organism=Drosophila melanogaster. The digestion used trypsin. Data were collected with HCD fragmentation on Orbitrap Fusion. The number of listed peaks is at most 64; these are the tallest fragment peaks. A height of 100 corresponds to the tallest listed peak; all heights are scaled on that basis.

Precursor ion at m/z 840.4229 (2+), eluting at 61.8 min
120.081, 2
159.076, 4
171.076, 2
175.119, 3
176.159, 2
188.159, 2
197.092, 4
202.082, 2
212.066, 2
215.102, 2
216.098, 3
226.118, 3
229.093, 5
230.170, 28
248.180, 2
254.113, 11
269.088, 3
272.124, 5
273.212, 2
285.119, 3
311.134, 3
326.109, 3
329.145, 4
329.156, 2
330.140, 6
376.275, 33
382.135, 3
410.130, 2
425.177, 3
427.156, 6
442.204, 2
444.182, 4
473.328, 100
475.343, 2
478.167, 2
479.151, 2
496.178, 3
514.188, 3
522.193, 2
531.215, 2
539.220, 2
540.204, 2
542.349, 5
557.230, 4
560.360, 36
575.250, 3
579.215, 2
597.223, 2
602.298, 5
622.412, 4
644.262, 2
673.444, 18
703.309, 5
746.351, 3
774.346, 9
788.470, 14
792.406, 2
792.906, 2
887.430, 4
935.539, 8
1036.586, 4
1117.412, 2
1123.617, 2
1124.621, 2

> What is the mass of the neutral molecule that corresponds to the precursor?
Using (m/z − 1.00728) × 2, the mass is 1678.831 Da.

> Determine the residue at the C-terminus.
Lysine (K)

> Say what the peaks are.
y1 = 376.28; y2 = 473.33; y3 = 560.36; y4 = 673.44; y5 = 788.47; y6 = 935.54; y7 = 1036.59; y8 = 1123.62; b2 = 215.10; b3 = 272.12; b4 = 329.15; b6 = 557.23; b7 = 644.26; y3-18 = 542.35; b2-18 = 197.09; b3-18 = 254.11; b4-18 = 311.13; b5-18 = 425.18; b6-18 = 539.22; b6-17 = 540.20; TG internal = 159.08; NS internal = 202.08; TGG internal = 216.10; NN internal = 229.09; TGGN internal = 330.14; imm. F = 120.08; tag ion = 230.17; y8 13C = 1124.62

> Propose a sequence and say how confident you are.
- [+42.0106]-ATGGNNSTFDLSPK[+229.1629], probability 99%

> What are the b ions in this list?
b2, b3, b4, b6 and b7.

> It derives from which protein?
RH59033p (Marc, Q8SXE5), residues 2 to 15.

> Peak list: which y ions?
y1, y2, y3, y4, y5, y6, y7 and y8.